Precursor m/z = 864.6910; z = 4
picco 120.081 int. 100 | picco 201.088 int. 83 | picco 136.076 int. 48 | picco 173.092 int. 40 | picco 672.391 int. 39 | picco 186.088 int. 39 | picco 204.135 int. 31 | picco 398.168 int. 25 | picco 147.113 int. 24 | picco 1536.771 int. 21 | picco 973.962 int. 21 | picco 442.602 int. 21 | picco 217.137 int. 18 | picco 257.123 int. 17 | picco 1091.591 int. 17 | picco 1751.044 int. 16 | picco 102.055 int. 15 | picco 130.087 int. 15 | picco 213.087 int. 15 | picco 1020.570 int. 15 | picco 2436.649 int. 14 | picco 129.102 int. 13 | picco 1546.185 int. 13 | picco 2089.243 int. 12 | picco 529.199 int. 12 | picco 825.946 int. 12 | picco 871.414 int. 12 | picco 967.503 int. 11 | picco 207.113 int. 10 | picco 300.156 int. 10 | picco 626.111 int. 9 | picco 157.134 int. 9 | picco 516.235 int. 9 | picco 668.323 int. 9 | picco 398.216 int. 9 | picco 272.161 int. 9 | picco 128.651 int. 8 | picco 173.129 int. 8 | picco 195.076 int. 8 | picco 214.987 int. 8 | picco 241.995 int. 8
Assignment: AEVTDVANAIFDGTSAIMLSGETAAGKYPVETVK (prob. 90%)
Modified residues: none; Chemical formula: C151H243N37O53S; Calculated monoisotopic mass: 3454.7178 Da; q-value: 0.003
Marked peaks:
102.06  imm E
120.08  imm F
129.10  y1-H2O
130.09  y1-NH3
136.08  imm Y
147.11  y1
173.09  a2
186.09  int(AN)
201.09  b2
257.12  int(ANA)
272.16  a3
300.16  b3
516.24  b5
668.32  b7-H2O
672.39  y6
871.41  b9
1020.57  y9
1091.59  y10
1536.77  y15

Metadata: Experimental condition: organism: Treponema sp. T19; material: cell pellet. Protease: trypsin. These spectra were measured on Q Exactive.